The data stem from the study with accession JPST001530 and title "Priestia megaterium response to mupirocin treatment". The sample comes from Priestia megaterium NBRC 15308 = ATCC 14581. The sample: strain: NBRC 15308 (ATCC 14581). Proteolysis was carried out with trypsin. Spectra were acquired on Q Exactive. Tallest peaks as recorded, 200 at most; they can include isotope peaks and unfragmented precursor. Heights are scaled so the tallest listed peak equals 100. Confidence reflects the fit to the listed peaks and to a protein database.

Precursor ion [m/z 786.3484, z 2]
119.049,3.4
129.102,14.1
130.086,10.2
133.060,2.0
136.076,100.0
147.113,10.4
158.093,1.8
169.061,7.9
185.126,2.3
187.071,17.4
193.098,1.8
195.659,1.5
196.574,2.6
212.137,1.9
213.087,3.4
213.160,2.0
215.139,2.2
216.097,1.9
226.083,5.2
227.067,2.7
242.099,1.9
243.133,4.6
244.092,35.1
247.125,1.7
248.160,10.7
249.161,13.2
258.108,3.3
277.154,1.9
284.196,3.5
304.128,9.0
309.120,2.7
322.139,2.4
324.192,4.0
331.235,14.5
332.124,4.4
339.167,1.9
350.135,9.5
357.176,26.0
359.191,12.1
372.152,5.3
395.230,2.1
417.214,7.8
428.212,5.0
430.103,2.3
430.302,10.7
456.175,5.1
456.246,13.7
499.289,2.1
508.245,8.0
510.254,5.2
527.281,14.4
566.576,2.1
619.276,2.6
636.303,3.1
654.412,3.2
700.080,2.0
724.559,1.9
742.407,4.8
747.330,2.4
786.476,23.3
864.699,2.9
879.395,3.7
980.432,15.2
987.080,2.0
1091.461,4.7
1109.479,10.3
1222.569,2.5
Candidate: EGYIETNEQMETK
Match probability: 99%
Other contenders: none in contention
PTMs: none
Theoretical neutral mass: 1570.6821 Da
Explained intensity: 62%
Bonds covered: 9 of 12
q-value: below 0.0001
Protein match: Thioredoxin reductase (trxB, A0A0B6AAU2)
Residues: 257-269
Measured neutral mass: 1570.682 Da
Peak annotations:
147.113,y1
248.160,y2
508.245,y4
636.303,y5
879.395,y7
980.432,y8
1109.479,y9
1222.569,y10
187.071,b2
350.135,b3
129.102,y1-18
130.086,y1-17
359.191,y3-18
619.276,y5-17
747.330,y6-18
1091.461,y9-18
169.061,b2-18
332.124,b3-18
322.139,a3
215.139,int(IE-28)
216.097,int(TN)
226.083,int(NE-18)
243.133,int(IE)
244.092,int(NE)
249.161,int(YI-28)
258.108,int(EQ)
277.154,int(YI)
372.152,int(NEQ)
136.076,Imm-Y